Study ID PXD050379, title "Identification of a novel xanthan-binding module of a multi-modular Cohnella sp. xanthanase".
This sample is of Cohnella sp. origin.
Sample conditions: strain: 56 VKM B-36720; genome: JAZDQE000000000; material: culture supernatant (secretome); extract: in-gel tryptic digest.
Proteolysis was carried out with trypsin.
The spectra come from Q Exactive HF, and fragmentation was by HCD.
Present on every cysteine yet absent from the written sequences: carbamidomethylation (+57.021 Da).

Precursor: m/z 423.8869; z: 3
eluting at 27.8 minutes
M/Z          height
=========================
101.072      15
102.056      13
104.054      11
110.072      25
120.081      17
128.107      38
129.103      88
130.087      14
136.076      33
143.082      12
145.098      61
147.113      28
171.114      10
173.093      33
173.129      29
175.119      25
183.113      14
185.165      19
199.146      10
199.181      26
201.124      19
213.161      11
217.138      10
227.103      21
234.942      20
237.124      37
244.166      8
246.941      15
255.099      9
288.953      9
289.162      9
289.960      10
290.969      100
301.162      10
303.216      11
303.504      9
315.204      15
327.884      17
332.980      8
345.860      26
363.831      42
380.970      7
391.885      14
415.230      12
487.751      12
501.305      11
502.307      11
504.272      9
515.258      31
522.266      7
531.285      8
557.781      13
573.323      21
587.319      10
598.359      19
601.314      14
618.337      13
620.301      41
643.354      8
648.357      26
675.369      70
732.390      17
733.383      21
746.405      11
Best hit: (ac)-LAEEAAKPENR (weak)
Measured neutral mass: 1268.639 Da
What each peak is: 102.056 is imm E, 128.107 is a1, 175.119 is y1, 199.146 is a2, 289.162 is y2, 515.258 is y4, 522.266 is y9^2, 557.781 is y10^2, 643.354 is y5